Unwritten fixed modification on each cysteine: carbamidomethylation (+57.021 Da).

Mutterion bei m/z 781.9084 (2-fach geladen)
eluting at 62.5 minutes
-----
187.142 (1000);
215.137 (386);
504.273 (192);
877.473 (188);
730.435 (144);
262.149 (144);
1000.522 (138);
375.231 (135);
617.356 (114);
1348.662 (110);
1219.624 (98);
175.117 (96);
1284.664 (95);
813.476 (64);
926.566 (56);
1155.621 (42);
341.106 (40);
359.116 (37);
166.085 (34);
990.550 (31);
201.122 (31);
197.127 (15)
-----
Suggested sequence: TIQ[Deamidated]NDIM[Oxidation]LLQ[Deamidated]LSR, probability 0.98
PTMs: deamidation on Q3, oxidation on M7 and deamidation on Q10; Calculated mass: 1561.8022 Da; Error: +0.1 ppm; Cleavages seen: 10 of 12; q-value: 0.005; Source protein: Cathepsin G (CTSG, P08311); Residues: 104-116; Species: Homo sapiens; Order taken from the database: T1-I2, N4-D5
Peaks accounted for: y1 (175.117), a2 (187.142), b2-18 (197.127), int LS (201.122), b2 (215.137), y2 (262.149), int Q[Deamidated]ND (359.116), y3 (375.231), y4 (504.273), y5 (617.356), y6 (730.435), y7-64 (813.476), y7 (877.473), y8 (990.550), y10-64 (1155.621), y10 (1219.624), y11-64 (1284.664), y11 (1348.662)

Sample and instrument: This sample is of Homo sapiens origin. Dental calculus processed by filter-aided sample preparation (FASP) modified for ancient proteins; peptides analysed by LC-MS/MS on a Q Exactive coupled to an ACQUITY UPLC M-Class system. Digestion protease: trypsin. Spectrometer: Q Exactive.